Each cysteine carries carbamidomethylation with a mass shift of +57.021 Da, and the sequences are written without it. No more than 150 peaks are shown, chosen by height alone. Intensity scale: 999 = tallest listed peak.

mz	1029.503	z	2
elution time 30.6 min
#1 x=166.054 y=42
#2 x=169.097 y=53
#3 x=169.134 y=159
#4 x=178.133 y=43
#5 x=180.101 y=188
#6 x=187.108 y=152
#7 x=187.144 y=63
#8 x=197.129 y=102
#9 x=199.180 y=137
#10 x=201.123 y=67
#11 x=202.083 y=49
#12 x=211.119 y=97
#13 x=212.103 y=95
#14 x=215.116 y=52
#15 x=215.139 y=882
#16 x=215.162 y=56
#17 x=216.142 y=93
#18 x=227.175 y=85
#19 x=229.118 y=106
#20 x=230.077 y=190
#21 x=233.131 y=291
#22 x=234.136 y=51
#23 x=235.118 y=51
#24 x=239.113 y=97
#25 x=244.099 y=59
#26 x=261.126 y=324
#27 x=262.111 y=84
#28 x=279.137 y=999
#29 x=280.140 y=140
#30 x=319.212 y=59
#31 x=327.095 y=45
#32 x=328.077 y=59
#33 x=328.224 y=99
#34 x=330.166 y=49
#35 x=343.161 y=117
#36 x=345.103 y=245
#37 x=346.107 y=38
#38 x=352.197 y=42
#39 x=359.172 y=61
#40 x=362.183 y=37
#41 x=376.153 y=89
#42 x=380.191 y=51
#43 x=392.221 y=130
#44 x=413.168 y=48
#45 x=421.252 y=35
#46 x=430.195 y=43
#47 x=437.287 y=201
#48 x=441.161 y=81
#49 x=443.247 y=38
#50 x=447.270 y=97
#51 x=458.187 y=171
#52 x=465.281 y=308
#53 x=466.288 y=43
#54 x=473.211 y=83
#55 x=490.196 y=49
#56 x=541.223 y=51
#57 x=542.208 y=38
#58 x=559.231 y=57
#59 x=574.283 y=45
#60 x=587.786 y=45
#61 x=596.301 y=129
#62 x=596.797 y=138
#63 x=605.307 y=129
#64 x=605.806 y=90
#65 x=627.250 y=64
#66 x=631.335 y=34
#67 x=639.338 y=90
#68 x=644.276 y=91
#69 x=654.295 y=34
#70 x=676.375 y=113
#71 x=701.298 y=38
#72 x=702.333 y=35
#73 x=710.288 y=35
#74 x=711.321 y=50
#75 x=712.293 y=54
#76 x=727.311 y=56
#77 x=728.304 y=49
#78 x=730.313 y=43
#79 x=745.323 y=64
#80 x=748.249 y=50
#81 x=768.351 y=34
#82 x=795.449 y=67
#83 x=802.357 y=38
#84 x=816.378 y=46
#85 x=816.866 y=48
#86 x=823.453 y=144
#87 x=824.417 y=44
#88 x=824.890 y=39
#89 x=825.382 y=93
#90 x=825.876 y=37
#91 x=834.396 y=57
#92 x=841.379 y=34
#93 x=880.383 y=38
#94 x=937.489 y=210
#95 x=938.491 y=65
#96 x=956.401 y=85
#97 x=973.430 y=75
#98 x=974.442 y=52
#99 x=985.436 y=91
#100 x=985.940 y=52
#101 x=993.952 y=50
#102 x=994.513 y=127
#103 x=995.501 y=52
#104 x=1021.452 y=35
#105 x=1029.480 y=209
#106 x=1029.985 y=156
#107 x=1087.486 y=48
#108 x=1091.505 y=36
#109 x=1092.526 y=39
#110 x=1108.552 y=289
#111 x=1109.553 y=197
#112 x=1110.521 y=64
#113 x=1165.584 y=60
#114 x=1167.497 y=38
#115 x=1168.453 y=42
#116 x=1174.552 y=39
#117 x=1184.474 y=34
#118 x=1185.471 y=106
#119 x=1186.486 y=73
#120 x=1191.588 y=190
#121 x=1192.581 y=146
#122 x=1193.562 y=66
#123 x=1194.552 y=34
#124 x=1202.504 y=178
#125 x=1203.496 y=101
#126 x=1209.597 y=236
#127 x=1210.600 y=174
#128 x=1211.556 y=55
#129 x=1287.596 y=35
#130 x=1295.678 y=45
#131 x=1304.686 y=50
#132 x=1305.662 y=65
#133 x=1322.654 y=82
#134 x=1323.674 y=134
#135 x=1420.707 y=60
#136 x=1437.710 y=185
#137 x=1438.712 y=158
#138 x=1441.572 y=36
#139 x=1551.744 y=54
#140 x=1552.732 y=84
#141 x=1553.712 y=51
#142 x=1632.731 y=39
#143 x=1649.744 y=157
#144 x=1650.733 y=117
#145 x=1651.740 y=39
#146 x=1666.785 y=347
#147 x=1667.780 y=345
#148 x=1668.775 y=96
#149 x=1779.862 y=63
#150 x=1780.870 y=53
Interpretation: IITHPNFNGNTLDNDIM[Oxidation]L
Assignment confidence: confident, 99%
Modified residues: oxidation on M17
Formula: C89H140N24O30S
Calculated mass: 2056.9888 Da
Intensity explained: 57%
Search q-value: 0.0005
Protein match: Trypsin (P00761)
Protein positions: 78-95
Observed mass: 2056.991 Da
Order taken from the database: P5-N6, L12-D13, M17-L18
Labelled peaks: 199.180 = a2, 215.139 = y2-CH4SO, 216.142 = y2-CH4SO iso1, 227.175 = b2, 261.126 = y2-H2O, 279.137 = y2, 280.140 = y2 iso1, 328.224 = b3, 330.166 = int TLD, 343.161 = int LDN, 345.103 = int DND, 346.107 = int DND iso1, 352.197 = int ITH, 359.172 = int PNF, 376.153 = int DIM[Oxidation], 392.221 = y3, 437.287 = a4, 443.247 = y4-CH4SO, 447.270 = b4-H2O, 458.187 = int LDND, 465.281 = b4, 466.288 = b4 iso1, 473.211 = int PNFN, 490.196 = int NDIM[Oxidation], 596.301 = b11-H2O(2+), 596.797 = b11-NH3(2+), 605.307 = b11(2+), 605.806 = b11(2+) iso1, 644.276 = int PNFNGN, 676.375 = b6, 795.449 = a7, 823.453 = b7, 824.890 = b15-H2O(2+), 825.382 = b15-NH3(2+), 937.489 = b8, 938.491 = b8 iso1, 994.513 = b9, 1108.552 = b10, 1109.553 = b10 iso1, 1191.588 = b11-H2O, 1209.597 = b11, 1210.600 = b11 iso1, 1304.686 = b12-H2O, 1305.662 = b12-NH3, 1437.710 = b13, 1438.712 = b13 iso1, 1551.744 = b14, 1649.744 = b15-NH3, 1650.733 = b15-NH3 iso1, 1651.740 = b15-NH3 iso2, 1666.785 = b15, 1667.780 = b15 iso1, 1668.775 = b15 iso2, 1779.862 = b16, 1780.870 = b16 iso1

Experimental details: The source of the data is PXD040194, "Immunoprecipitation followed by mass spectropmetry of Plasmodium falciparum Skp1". Material from Plasmodium falciparum 3D7 was analysed. Cleaved with trypsin. The peptide ions were fragmented by HCD; the mass spectrometer was Q Exactive HF.